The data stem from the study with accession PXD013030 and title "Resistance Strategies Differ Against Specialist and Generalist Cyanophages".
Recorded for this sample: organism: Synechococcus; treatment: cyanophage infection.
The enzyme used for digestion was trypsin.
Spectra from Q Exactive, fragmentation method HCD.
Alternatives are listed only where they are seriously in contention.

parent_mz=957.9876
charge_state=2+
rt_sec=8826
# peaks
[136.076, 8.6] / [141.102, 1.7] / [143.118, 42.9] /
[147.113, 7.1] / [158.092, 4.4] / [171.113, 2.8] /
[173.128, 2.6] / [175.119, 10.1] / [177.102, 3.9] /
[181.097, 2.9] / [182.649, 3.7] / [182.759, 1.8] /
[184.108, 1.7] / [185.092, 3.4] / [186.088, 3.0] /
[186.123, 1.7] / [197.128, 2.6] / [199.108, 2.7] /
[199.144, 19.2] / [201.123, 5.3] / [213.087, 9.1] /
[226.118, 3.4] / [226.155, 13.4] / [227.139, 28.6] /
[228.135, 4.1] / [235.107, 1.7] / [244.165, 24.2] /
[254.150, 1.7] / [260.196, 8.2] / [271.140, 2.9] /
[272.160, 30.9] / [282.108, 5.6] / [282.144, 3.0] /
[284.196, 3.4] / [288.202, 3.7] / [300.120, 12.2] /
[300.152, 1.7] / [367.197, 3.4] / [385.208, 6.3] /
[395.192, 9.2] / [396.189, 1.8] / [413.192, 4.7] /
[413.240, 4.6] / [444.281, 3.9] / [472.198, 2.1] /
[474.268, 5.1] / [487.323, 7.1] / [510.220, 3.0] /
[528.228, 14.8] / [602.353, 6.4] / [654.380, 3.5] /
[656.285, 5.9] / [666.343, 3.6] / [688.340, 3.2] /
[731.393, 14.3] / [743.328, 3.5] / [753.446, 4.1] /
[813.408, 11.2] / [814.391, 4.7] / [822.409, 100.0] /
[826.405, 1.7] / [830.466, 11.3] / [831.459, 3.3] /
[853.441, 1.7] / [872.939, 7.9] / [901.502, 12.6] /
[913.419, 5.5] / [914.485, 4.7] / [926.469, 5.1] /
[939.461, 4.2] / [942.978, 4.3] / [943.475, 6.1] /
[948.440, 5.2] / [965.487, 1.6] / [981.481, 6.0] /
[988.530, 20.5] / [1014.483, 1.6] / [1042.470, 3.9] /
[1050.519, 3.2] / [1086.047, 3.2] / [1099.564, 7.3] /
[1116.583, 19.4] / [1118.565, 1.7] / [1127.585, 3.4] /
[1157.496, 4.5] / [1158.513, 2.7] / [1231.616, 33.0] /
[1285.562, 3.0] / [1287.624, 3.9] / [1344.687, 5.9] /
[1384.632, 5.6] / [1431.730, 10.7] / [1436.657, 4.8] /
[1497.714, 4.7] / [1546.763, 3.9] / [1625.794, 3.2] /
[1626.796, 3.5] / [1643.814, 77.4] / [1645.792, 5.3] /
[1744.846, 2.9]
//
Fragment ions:
mz,ion
147.113,y1 +K
260.196,y2 +I
487.323,y4 +QV
602.353,y5 +D
731.393,y6 +E
830.466,y7 +V
901.502,y8 +A
988.530,y9 +S
1116.583,y10 +Q
1231.616,y11 +D
1344.687,y12 +I
1431.730,y13 +S
1546.763,y14 +D
1643.814,y15 +P
822.409,y15++
1744.846,y16 +T
872.939,y16++
171.113,b1 +[Carbamidomethyl]-L
272.160,b2 +T
1014.483,b9
1099.564,y10-NH3
1625.794,y15-H2O
1626.796,y15-NH3
813.408,y15-H2O++
254.150,b2-H2O
666.343,b6-H2O
143.118,a1
244.165,a2
173.128,SI-CO internal
181.097,TP-H2O internal
185.092,PD-CO internal
199.108,TP internal
201.123,SI internal
213.087,PD internal
228.135,QV internal
282.108,PDS-H2O internal
300.120,PDS internal
528.228,PDSID internal
656.285,PDSIDQ internal
Rank 1: [Carbamidomethyl]-LTPDSIDQSAVEDQVIK [moderate, 80%]
Precursor neutral mass: 1913.961 Da